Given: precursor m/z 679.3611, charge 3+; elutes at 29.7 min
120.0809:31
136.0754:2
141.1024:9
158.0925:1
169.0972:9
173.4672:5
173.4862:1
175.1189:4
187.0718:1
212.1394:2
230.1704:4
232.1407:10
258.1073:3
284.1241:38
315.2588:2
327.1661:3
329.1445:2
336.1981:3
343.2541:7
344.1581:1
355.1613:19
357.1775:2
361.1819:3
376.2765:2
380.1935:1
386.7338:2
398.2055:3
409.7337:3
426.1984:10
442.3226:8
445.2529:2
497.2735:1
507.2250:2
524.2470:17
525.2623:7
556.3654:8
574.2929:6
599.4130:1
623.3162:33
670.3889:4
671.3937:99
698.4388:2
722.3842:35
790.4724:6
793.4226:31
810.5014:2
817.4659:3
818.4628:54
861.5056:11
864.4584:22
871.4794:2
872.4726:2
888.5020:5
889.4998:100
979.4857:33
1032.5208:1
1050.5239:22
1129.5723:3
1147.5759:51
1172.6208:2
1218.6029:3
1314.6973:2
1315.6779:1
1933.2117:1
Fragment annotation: b6 at 889.4998, b4 at 671.3937, b5 at 818.4628, y11 at 1147.5759, int PAD at 284.1241, y6 at 722.3842, y9 at 979.4857, y5 at 623.3162, y7 at 793.4226, immonium F at 120.0809, y8 at 864.4584, y10 at 1050.5239, int APAD at 355.1613, y4 at 524.2470, a6 at 861.5056, y2 at 232.1407, int PADAA at 426.1984, int AP at 169.0972, int AP-CO at 141.1024, b3 at 556.3654, b2 at 442.3226, b1 at 343.2541, y11++ at 574.2929, a5 at 790.4724, tag ion at 230.1704, y1 at 175.1189, int ADA at 258.1073, y3 at 361.1819, y12 at 1218.6029, y11-H2O at 1129.5723, b9 at 1172.6208, b6-NH3 at 872.4726, immonium Y at 136.0754, int VND at 329.1445, a1 at 315.2588, b11 at 1314.6973, y4-NH3 at 507.2250, int DAAV at 357.1775, y3-NH3 at 344.1581, y1-NH3 at 158.0925, int AD at 187.0718, y10-H2O at 1032.5208
Plausible peptides: {"(tmt)-LVNDFAPADAAVVYEGR": "high"}
Modifications: a TMT 6/10/11-plex tag on the N-terminus
Elemental formula: C89[13C]4H143N22[15N]O28
Intensity explained: 93%
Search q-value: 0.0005
Source protein: Chitinase (CHLRE_10g458350v5, A0A2K3DBP7)
Residues: 34-50
Taxon: Chlamydomonas reinhardtii
Order not fixed by the main ion series: none

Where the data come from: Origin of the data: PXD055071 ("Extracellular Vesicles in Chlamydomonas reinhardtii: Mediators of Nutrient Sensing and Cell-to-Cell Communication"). The sample was obtained from Chlamydomonas reinhardtii. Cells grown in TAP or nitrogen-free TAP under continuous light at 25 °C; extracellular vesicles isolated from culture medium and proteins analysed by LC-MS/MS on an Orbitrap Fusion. The peptides result from digestion with trypsin. The spectra come from Orbitrap Fusion, and fragmentation was by HCD.